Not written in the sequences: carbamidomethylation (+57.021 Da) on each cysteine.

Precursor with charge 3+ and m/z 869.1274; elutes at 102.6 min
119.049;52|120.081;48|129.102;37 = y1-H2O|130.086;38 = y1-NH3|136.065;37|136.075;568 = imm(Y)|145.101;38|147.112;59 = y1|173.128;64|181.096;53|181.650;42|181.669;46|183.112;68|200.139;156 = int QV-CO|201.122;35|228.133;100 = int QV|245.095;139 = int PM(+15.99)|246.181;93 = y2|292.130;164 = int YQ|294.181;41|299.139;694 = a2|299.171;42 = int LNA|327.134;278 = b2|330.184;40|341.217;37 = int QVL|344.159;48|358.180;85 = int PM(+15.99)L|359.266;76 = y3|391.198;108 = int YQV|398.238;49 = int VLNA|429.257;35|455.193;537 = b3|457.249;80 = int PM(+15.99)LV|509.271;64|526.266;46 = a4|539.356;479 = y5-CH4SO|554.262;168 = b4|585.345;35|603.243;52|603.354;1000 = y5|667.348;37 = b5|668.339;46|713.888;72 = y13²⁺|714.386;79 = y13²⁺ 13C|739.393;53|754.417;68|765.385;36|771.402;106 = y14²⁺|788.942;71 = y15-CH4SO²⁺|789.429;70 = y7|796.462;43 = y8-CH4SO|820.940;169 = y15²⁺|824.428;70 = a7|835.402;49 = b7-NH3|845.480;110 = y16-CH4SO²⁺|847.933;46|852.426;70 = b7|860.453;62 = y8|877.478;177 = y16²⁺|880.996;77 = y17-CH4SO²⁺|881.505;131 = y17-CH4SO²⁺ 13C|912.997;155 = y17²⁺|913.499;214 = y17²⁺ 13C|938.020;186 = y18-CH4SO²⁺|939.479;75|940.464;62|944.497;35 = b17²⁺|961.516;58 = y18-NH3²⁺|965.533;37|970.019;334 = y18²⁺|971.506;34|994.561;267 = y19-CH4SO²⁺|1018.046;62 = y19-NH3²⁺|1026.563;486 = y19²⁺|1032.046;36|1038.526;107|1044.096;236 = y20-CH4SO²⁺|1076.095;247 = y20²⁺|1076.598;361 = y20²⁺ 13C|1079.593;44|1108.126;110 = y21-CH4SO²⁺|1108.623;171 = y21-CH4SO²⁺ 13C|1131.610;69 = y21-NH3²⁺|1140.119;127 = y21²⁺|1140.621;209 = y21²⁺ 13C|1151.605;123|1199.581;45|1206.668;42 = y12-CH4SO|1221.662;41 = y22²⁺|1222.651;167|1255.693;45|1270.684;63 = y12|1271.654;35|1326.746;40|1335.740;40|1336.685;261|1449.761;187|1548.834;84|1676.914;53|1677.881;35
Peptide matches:
- YYQVLNALVDRPEALAADPM(+15.99)LVK: 99%
Explained intensity: 79%; Backbone bonds with an ion: 18 of 22; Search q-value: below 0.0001; Protein's organism: Mycobacterium tuberculosis; Order not shown by the fragments: P12-L15, P19-M20

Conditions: Sample source (organism): Mycobacterium tuberculosis H37Rv. The digesting enzyme was trypsin. These spectra were measured on Orbitrap Eclipse.